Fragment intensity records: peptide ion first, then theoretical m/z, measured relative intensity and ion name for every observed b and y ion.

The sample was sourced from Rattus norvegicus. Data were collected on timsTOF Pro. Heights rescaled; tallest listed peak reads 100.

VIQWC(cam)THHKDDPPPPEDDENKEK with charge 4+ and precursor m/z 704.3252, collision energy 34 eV
m/z 341.218 RelativeIntensity 25 ann b3
m/z 439.199 RelativeIntensity 53 ann y7++
m/z 527.298 RelativeIntensity 68 ann b4
m/z 552.246 RelativeIntensity 73 ann y9++
m/z 595.798 RelativeIntensity 46 ann b9++
m/z 600.773 RelativeIntensity 70 ann y10++
m/z 647.336 RelativeIntensity 74 ann y5
m/z 649.299 RelativeIntensity 71 ann y11++
m/z 653.311 RelativeIntensity 99 ann b10++
m/z 687.328 RelativeIntensity 24 ann b5
m/z 697.825 RelativeIntensity 89 ann y12++
m/z 710.825 RelativeIntensity 82 ann b11++
m/z 759.351 RelativeIntensity 100 ann b12++
m/z 762.363 RelativeIntensity 26 ann y6
m/z 807.878 RelativeIntensity 49 ann b13++
m/z 877.390 RelativeIntensity 29 ann y7
m/z 969.452 RelativeIntensity 59 ann b16++
m/z 1006.432 RelativeIntensity 34 ann y8
m/z 1064.483 RelativeIntensity 37 ann y18++
m/z 1084.479 RelativeIntensity 44 ann b18++
m/z 1103.485 RelativeIntensity 86 ann y9
m/z 1200.538 RelativeIntensity 97 ann y10
m/z 1394.643 RelativeIntensity 18 ann y12

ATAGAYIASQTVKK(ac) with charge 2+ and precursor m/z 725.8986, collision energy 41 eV
m/z 301.151 RelativeIntensity 41 ann b4
m/z 317.218 RelativeIntensity 50 ann y2
m/z 372.188 RelativeIntensity 48 ann b5
m/z 416.287 RelativeIntensity 33 ann y3
m/z 517.334 RelativeIntensity 38 ann y4
m/z 535.251 RelativeIntensity 21 ann b6
m/z 645.393 RelativeIntensity 36 ann y5
m/z 648.335 RelativeIntensity 34 ann b7
m/z 719.372 RelativeIntensity 26 ann b8
m/z 732.425 RelativeIntensity 58 ann y6
m/z 803.462 RelativeIntensity 100 ann y7
m/z 916.546 RelativeIntensity 62 ann y8
m/z 1035.510 RelativeIntensity 22 ann b11
m/z 1079.609 RelativeIntensity 34 ann y9
m/z 1150.647 RelativeIntensity 30 ann y10
m/z 1207.668 RelativeIntensity 26 ann y11
m/z 1278.705 RelativeIntensity 13 ann y12

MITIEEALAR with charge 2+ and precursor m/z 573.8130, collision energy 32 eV
m/z 430.277 RelativeIntensity 100 ann y4
m/z 559.320 RelativeIntensity 95 ann y5
m/z 688.362 RelativeIntensity 78 ann y6
m/z 801.446 RelativeIntensity 81 ann y7
m/z 902.494 RelativeIntensity 65 ann y8

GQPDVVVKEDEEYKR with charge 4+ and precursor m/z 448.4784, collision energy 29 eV
m/z 233.642 RelativeIntensity 12 ann y3++
m/z 303.214 RelativeIntensity 12 ann y2
m/z 362.685 RelativeIntensity 13 ann y5++
m/z 412.237 RelativeIntensity 12 ann b8++
m/z 420.198 RelativeIntensity 15 ann y6++
m/z 466.277 RelativeIntensity 64 ann y3
m/z 484.720 RelativeIntensity 27 ann y7++
m/z 548.767 RelativeIntensity 100 ann y8++
m/z 595.320 RelativeIntensity 38 ann y4
m/z 596.304 RelativeIntensity 23 ann b6
m/z 598.301 RelativeIntensity 52 ann y9++
m/z 598.793 RelativeIntensity 10 ann b11++
m/z 647.836 RelativeIntensity 53 ann y10++
m/z 697.370 RelativeIntensity 26 ann y11++
m/z 724.362 RelativeIntensity 46 ann y5
m/z 754.883 RelativeIntensity 58 ann y12++
m/z 839.389 RelativeIntensity 77 ann y6
m/z 968.432 RelativeIntensity 81 ann y7
m/z 1096.527 RelativeIntensity 46 ann y8
m/z 1195.595 RelativeIntensity 17 ann y9
m/z 1196.579 RelativeIntensity 14 ann b11
m/z 1294.664 RelativeIntensity 9 ann y10

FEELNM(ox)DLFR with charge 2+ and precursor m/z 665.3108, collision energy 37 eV
m/z 277.118 RelativeIntensity 84 ann b2
m/z 435.271 RelativeIntensity 81 ann y3
m/z 697.334 RelativeIntensity 69 ann y5
m/z 811.377 RelativeIntensity 44 ann y6
m/z 924.461 RelativeIntensity 100 ann y7
m/z 1053.503 RelativeIntensity 86 ann y8

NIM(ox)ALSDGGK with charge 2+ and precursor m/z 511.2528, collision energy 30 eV
m/z 228.134 RelativeIntensity 21 ann b2
m/z 261.156 RelativeIntensity 23 ann y3
m/z 375.170 RelativeIntensity 45 ann b3
m/z 376.183 RelativeIntensity 30 ann y4
m/z 446.207 RelativeIntensity 23 ann b4
m/z 463.215 RelativeIntensity 50 ann y5
m/z 559.291 RelativeIntensity 16 ann b5
m/z 576.299 RelativeIntensity 37 ann y6
m/z 647.336 RelativeIntensity 58 ann y7
m/z 794.371 RelativeIntensity 100 ann y8
m/z 875.393 RelativeIntensity 9 ann b9
m/z 907.455 RelativeIntensity 17 ann y9

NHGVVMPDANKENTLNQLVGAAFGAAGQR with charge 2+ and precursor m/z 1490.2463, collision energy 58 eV
m/z 309.131 RelativeIntensity 100 ann b3
m/z 408.199 RelativeIntensity 28 ann b4
m/z 507.267 RelativeIntensity 82 ann b5
m/z 638.308 RelativeIntensity 27 ann b6
m/z 777.400 RelativeIntensity 69 ann y8
m/z 850.388 RelativeIntensity 69 ann b8

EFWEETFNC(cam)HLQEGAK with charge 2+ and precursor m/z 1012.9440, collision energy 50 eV
m/z 404.214 RelativeIntensity 91 ann y4
m/z 592.240 RelativeIntensity 44 ann b4
m/z 645.357 RelativeIntensity 72 ann y6
m/z 721.283 RelativeIntensity 100 ann b5
m/z 782.416 RelativeIntensity 60 ann y7
m/z 822.330 RelativeIntensity 99 ann b6
m/z 942.446 RelativeIntensity 65 ann y8
m/z 1056.489 RelativeIntensity 23 ann y9
m/z 1203.557 RelativeIntensity 56 ann y10
m/z 1562.690 RelativeIntensity 56 ann y13

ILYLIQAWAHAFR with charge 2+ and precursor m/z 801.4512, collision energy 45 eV
m/z 227.175 RelativeIntensity 68 ann b2
m/z 390.239 RelativeIntensity 91 ann b3
m/z 393.224 RelativeIntensity 31 ann y3
m/z 503.323 RelativeIntensity 48 ann b4
m/z 530.283 RelativeIntensity 21 ann y4
m/z 601.320 RelativeIntensity 100 ann y5
m/z 616.407 RelativeIntensity 23 ann b5
m/z 744.465 RelativeIntensity 27 ann b6
m/z 787.400 RelativeIntensity 65 ann y6
m/z 815.503 RelativeIntensity 28 ann b7
m/z 858.437 RelativeIntensity 87 ann y7
m/z 986.495 RelativeIntensity 84 ann y8
m/z 1001.582 RelativeIntensity 4 ann b8
m/z 1072.619 RelativeIntensity 22 ann b9
m/z 1099.580 RelativeIntensity 24 ann y9
m/z 1209.678 RelativeIntensity 31 ann b10
m/z 1212.664 RelativeIntensity 32 ann y10
m/z 1375.727 RelativeIntensity 14 ann y11

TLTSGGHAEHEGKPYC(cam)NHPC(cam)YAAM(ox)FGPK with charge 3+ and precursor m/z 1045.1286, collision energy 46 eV
m/z 448.255 RelativeIntensity 25 ann y4
m/z 647.789 RelativeIntensity 8 ann y11++
m/z 654.321 RelativeIntensity 100 ann b7
m/z 854.400 RelativeIntensity 50 ann b9
m/z 920.408 RelativeIntensity 42 ann b17++
m/z 988.937 RelativeIntensity 31 ann b18++
m/z 991.459 RelativeIntensity 31 ann b10
m/z 1037.463 RelativeIntensity 63 ann b19++
m/z 1120.502 RelativeIntensity 60 ann b11
m/z 1140.493 RelativeIntensity 25 ann y19++
m/z 1157.512 RelativeIntensity 53 ann y10

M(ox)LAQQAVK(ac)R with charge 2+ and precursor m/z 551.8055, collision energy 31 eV
m/z 261.127 RelativeIntensity 88 ann b2
m/z 332.164 RelativeIntensity 25 ann b3
m/z 345.224 RelativeIntensity 44 ann y2
m/z 444.293 RelativeIntensity 37 ann y3
m/z 460.222 RelativeIntensity 10 ann b4
m/z 515.330 RelativeIntensity 96 ann y4
m/z 588.281 RelativeIntensity 39 ann b5
m/z 643.389 RelativeIntensity 28 ann y5
m/z 659.318 RelativeIntensity 25 ann b6
m/z 758.387 RelativeIntensity 21 ann b7
m/z 771.447 RelativeIntensity 100 ann y6
m/z 842.484 RelativeIntensity 81 ann y7
m/z 955.568 RelativeIntensity 36 ann y8

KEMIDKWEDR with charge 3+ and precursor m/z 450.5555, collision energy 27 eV
m/z 290.146 RelativeIntensity 72 ann y2
m/z 303.138 RelativeIntensity 62 ann y4++
m/z 367.185 RelativeIntensity 55 ann y5++
m/z 389.185 RelativeIntensity 36 ann b3
m/z 419.188 RelativeIntensity 62 ann y3
m/z 481.241 RelativeIntensity 46 ann y7++
m/z 530.760 RelativeIntensity 27 ann b8++
m/z 546.761 RelativeIntensity 68 ann y8++
m/z 605.268 RelativeIntensity 70 ann y4
m/z 611.282 RelativeIntensity 100 ann y9++
m/z 617.296 RelativeIntensity 27 ann b5
m/z 733.363 RelativeIntensity 23 ann y5
m/z 848.390 RelativeIntensity 59 ann y6
m/z 961.474 RelativeIntensity 16 ann y7
m/z 1092.514 RelativeIntensity 25 ann y8